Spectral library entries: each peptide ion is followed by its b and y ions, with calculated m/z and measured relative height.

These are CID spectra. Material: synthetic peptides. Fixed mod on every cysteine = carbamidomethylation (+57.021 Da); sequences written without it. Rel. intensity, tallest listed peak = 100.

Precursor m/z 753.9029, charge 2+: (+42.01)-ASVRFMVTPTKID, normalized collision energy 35
<peaks>
(247.129, 1) (y2)
(300.155, 1) (b3)
(375.224, 5) (y3)
(456.257, 4) (b4)
(467.744, 2) (b8²⁺)
(476.271, 2) (y4)
(573.324, 19) (y5)
(603.325, 3) (b5)
(604.329, 2) (y10²⁺)
(630.842, 2) (b11²⁺)
(653.863, 8) (y11²⁺)
(674.372, 14) (y6)
(687.384, 96) (b12²⁺)
(697.379, 6) (y12²⁺)
(734.365, 10) (b6)
(773.440, 1) (y7)
(833.434, 45) (b7)
(904.481, 1) (y8)
(934.482, 100) (b8)
(1051.549, 2) (y9)
(1132.582, 31) (b10)
(1260.677, 16) (b11)
</peaks>

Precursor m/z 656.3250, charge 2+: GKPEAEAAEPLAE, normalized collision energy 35
<peaks>
(219.098, 11) (y2)
(332.182, 2) (y3)
(412.219, 3) (b4)
(429.234, 75) (y4)
(483.256, 8) (b5)
(490.738, 2) (b10²⁺)
(547.280, 13) (b11²⁺)
(558.277, 13) (y5)
(582.798, 63) (b12²⁺)
(612.299, 18) (b6)
(629.314, 5) (y6)
(683.336, 11) (b7)
(700.351, 10) (y7)
(754.373, 25) (b8)
(829.394, 4) (y8)
(883.416, 100) (b9)
(900.431, 3) (y9)
(980.468, 4) (b10)
(1093.552, 40) (b11)
(1126.526, 20) (y11)
(1164.589, 12) (b12)
</peaks>

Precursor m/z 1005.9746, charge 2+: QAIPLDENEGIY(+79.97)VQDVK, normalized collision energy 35
<peaks>
(313.187, 2) (b3)
(361.208, 2) (y3)
(489.267, 3) (y4)
(588.335, 6) (y5)
(638.351, 1) (b6)
(767.393, 3) (b7)
(831.365, 21) (y6)
(849.885, 100) (y14²⁺)
(881.436, 1) (b8)
(906.427, 10) (y15²⁺)
(941.945, 10) (y16²⁺)
(944.449, 4) (y7)
(1067.500, 1) (b10)
(1130.513, 3) (y9)
(1180.584, 4) (b11)
(1244.556, 5) (y10)
(1373.599, 2) (y11)
(1423.614, 1) (b12)
(1488.625, 6) (y12)
(1522.682, 2) (b13)
(1698.762, 15) (y14)
(1765.768, 2) (b15)
</peaks>

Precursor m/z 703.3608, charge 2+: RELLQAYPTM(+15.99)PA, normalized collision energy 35
<peaks>
(334.143, 3) (y3)
(512.319, 3) (b4)
(532.244, 70) (y5)
(610.311, 25) (b10²⁺)
(640.378, 8) (b5)
(658.837, 5) (b11²⁺)
(695.307, 5) (y6)
(711.415, 11) (b6)
(766.344, 4) (y7)
(874.478, 100) (b7)
(894.403, 2) (y8)
(971.531, 1) (b8)
(1072.579, 5) (b9)
(1219.614, 52) (b10)
</peaks>

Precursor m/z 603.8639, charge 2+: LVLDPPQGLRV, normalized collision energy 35
<peaks>
(213.160, 17) (b2)
(274.187, 5) (y2)
(286.679, 8) (y5²⁺)
(326.244, 9) (b3)
(335.206, 1) (y6²⁺)
(383.732, 64) (y7²⁺)
(387.271, 5) (y3)
(441.271, 54) (b4)
(444.293, 5) (y4)
(497.788, 32) (y9²⁺)
(538.324, 2) (b5)
(545.324, 76) (b10²⁺)
(547.322, 22) (y10²⁺)
(572.352, 23) (y5)
(635.376, 2) (b6)
(669.404, 11) (y6)
(763.435, 4) (b7)
(766.457, 100) (y7)
(820.456, 2) (b8)
(881.484, 24) (y8)
(933.540, 7) (b9)
(994.568, 30) (y9)
(1089.641, 2) (b10)
(1093.636, 2) (y10)
</peaks>

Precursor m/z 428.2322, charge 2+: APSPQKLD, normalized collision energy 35
<peaks>
(134.045, 4) (y1)
(169.097, 21) (b2)
(247.129, 7) (y2)
(256.129, 23) (b3)
(300.671, 19) (y5²⁺)
(305.171, 6) (b6²⁺)
(344.187, 69) (y6²⁺)
(353.182, 14) (b4)
(361.713, 20) (b7²⁺)
(375.224, 10) (y3)
(392.714, 100) (y7²⁺)
(481.241, 4) (b5)
(503.282, 9) (y4)
(600.335, 63) (y5)
(609.336, 13) (b6)
(687.367, 54) (y6)
(722.420, 13) (b7)
(784.420, 1) (y7)
</peaks>

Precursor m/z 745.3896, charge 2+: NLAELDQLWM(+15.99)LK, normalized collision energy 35
<peaks>
(228.134, 11) (b2)
(260.197, 14) (y2)
(299.171, 12) (b3)
(407.232, 56) (y3)
(428.214, 21) (b4)
(531.786, 2) (y8²⁺)
(541.298, 20) (b5)
(593.312, 100) (y4)
(631.826, 19) (y10²⁺)
(656.325, 15) (b6)
(688.368, 6) (y11²⁺)
(706.396, 30) (y5)
(784.384, 14) (b7)
(834.454, 22) (y6)
(897.468, 60) (b8)
(949.481, 68) (y7)
(1062.565, 45) (y8)
(1083.547, 50) (b9)
(1191.608, 46) (y9)
(1230.582, 29) (b10)
(1262.645, 40) (y10)
(1343.666, 28) (b11)
</peaks>

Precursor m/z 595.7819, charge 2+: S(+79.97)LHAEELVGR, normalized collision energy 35
<peaks>
(175.119, 7) (y1)
(232.140, 7) (y2)
(281.090, 1) (b2)
(287.171, 3) (y5²⁺)
(331.209, 7) (y3)
(374.139, 2) (b6²⁺)
(387.211, 6) (y7²⁺)
(418.149, 13) (b3)
(430.681, 7) (b7²⁺)
(444.293, 10) (y4)
(455.741, 100) (y8²⁺)
(480.215, 4) (b8²⁺)
(489.186, 9) (b4)
(508.726, 3) (b9²⁺)
(512.283, 45) (y9²⁺)
(573.336, 37) (y5)
(618.228, 7) (b5)
(702.378, 30) (y6)
(747.271, 6) (b6)
(773.415, 82) (y7)
(860.355, 5) (b7)
(910.474, 3) (y8)
(959.423, 6) (b8)
(1016.445, 26) (b9)
</peaks>

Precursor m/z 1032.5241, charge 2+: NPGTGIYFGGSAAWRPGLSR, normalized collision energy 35
<peaks>
(432.257, 1) (y4)
(529.309, 26) (y5)
(540.278, 2) (b6)
(607.823, 1) (y12²⁺)
(681.357, 1) (y13²⁺)
(685.410, 2) (y6)
(703.341, 3) (b7)
(762.889, 2) (y14²⁺)
(816.900, 3) (b16²⁺)
(819.431, 4) (y15²⁺)
(847.942, 5) (y16²⁺)
(850.409, 3) (b8)
(871.490, 2) (y7)
(898.466, 8) (y17²⁺)
(901.952, 4) (b18²⁺)
(907.431, 2) (b9)
(926.976, 100) (y18²⁺)
(942.527, 5) (y8)
(945.468, 6) (b19²⁺)
(964.452, 3) (b10)
(975.503, 22) (y19²⁺)
(1013.564, 2) (y9)
(1100.596, 1) (y10)
(1122.521, 2) (b12)
(1157.617, 3) (y11)
(1193.559, 2) (b13)
(1214.639, 4) (y12)
(1361.707, 4) (y13)
(1379.638, 2) (b14)
(1524.771, 3) (y14)
(1535.739, 19) (b15)
(1637.855, 1) (y15)
(1689.813, 1) (b17)
(1802.897, 2) (b18)
(1889.929, 9) (b19)
</peaks>

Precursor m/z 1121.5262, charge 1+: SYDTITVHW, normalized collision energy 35
<peaks>
(342.156, 33) (y2)
(366.130, 4) (b3)
(441.224, 12) (y3)
(467.177, 5) (b4)
(542.272, 16) (y4)
(580.261, 6) (b5)
(655.356, 5) (y5)
(681.309, 6) (b6)
(756.404, 25) (y6)
(780.377, 13) (b7)
(871.431, 18) (y7)
(917.436, 100) (b8)
</peaks>

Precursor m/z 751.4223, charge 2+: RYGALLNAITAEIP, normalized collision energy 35
<peaks>
(572.827, 1) (b11²⁺)
(637.349, 64) (b12²⁺)
(693.891, 100) (b13²⁺)
(972.562, 4) (b9)
(1073.610, 2) (b10)
(1273.690, 7) (b12)
(1386.774, 3) (b13)
</peaks>